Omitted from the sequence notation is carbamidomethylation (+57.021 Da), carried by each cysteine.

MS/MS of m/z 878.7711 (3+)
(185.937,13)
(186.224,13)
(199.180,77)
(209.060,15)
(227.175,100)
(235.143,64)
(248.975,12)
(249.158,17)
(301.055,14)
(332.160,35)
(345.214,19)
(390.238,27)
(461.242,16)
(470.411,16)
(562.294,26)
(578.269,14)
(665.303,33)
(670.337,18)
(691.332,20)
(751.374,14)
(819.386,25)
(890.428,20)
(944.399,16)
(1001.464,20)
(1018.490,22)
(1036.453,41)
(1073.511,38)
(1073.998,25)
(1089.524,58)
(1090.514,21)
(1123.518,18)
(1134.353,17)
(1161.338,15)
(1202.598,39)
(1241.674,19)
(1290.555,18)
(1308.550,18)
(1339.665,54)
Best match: ILYVGSSNFAGWHLAQAQETAQSR, secure
Mods: none | Formula: C117H176N34O36 | Monoisotopic mass: 2633.2986 Da | Share of listed intensity explained: 53% | Bond coverage: 13 of 23 | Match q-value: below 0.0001 | From protein: Putative Aldo-keto reductase (NITMOv2_2276, A0A0K2GDJ8) | Protein positions: 139-162 | Observed mass: 2633.291 Da | Order not fixed by the main ion series: G5-S6, S7-W12, A21-R24
Identified fragments:
199.18 a2
227.18 b2
390.24 b3
461.24 y4
562.29 y5
670.34 y12²⁺
691.33 y6
819.39 y7
890.43 y8
1001.46 y18²⁺
1018.49 y9
1073.51 y20²⁺
1089.52 y10
1202.60 y11
1339.67 y12

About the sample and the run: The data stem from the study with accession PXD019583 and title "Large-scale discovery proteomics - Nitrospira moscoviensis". Sampled organism(s): Nitrospira moscoviensis. The peptides result from digestion with trypsin. The instrument used was Q Exactive.